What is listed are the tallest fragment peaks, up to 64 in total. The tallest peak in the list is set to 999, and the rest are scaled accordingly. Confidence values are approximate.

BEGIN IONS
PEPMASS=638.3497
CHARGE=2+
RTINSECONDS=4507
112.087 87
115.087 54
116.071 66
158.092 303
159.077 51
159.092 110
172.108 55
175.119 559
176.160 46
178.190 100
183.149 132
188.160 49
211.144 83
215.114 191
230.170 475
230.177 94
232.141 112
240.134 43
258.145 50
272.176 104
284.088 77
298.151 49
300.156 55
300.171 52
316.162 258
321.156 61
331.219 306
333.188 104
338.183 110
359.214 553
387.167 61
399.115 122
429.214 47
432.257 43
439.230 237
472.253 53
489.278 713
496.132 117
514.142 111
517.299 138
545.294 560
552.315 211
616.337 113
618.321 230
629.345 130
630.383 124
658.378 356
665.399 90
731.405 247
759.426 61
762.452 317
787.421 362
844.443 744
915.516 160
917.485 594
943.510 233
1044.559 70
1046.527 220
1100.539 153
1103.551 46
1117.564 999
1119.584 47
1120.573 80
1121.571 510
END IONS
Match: [+229.1629]-EWIEGVTGR
Reliability: firm
Other possibilities: none in contention
PTMs: a TMT 6/10/11-plex tag on the N-terminus
Elemental formula: C54[13C]4H91N14[15N]O17
Precursor error: +2.1 ppm
Intensity explained: 65%
Bond coverage: 8 of 8
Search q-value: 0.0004
Source protein: Calponin-1 (CNN1, P51911)
Location: 36-44
Organism: Homo sapiens
Order not shown by the fragments: none
Marked peaks: {"y_1": 175.119, "y_2": 232.141, "y_3": 333.188, "y_4": 432.257, "y_5": 489.278, "y_6": 618.321, "y_7": 731.405, "y_8": 917.485, "b_1": 359.214, "b_2": 545.294, "b_3": 658.378, "b_4": 787.421, "b_5": 844.443, "b_6": 943.510, "b_7": 1044.559, "y_1-NH3": 158.092, "y_2-NH3": 215.114, "y_3-NH3": 316.162, "y_5-NH3": 472.253, "a_1": 331.219, "a_2": 517.299, "a_3": 630.383, "a_4": 759.426, "a_6": 915.516, "precursor-H2O^2+": 629.345, "int. TG": 159.077, "int. GVT-H2O": 240.134, "int. GVT": 258.145, "int. WI-CO": 272.176, "int. IEG": 300.156, "int. WI": 300.171, "int. WIE": 429.214, "immonium R-NH3": 112.087, "immonium W": 159.092, "tag ion": 230.170}

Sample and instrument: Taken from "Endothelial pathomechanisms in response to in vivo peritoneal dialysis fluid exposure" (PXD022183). The sample material stems from Homo sapiens. Digestion: trypsin. The spectra come from Q Exactive, and fragmentation was by HCD.